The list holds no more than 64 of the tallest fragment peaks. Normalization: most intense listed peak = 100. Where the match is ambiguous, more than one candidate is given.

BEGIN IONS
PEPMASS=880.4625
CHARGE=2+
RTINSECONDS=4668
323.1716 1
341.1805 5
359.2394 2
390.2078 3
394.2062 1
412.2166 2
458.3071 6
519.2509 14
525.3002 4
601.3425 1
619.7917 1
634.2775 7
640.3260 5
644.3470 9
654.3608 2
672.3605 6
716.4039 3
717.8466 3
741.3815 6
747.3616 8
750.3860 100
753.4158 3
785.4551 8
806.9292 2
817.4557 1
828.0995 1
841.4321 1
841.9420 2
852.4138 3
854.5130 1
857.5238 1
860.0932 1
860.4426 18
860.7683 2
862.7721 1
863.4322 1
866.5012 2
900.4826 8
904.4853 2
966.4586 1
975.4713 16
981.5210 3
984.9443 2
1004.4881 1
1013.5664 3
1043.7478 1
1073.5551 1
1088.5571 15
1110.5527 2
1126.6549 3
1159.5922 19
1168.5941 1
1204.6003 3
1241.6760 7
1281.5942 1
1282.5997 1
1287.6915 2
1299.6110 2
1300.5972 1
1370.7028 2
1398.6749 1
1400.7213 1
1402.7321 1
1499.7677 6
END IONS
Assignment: FLPDKAIDIIDEAGSR, very high
Mods: none; Molecular formula: C78H126N20O26; Theoretical neutral mass: 1758.9152 Da; Intensity explained: 79%; Bond coverage: 11 of 15; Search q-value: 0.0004; Observed mass: 1758.910 Da; Order not fixed by the main ion series: P3-D4, A13-R16
Ions assigned: int PDK at 341.18, y4 at 390.21, int PDKA at 412.22, y5 at 519.25, int PDKAI at 525.30, y6 at 634.28, int PDKAID at 640.33, y12²⁺ at 644.35, b6-H2O at 654.36, b14-NH3²⁺ at 741.38, y7 at 747.36, y14²⁺ at 750.39, b7 at 785.46, y15²⁺ at 806.93, y8 at 860.44, b8 at 900.48, y9 at 975.47, b9 at 1013.57, y10 at 1088.56, b10 at 1126.65, y11 at 1159.59, b11 at 1241.68, y12 at 1287.69, y14 at 1499.77

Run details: Protein digestion was performed with trypsin. The peptide ions were fragmented by CID; the mass spectrometer was LTQ Orbitrap Velos.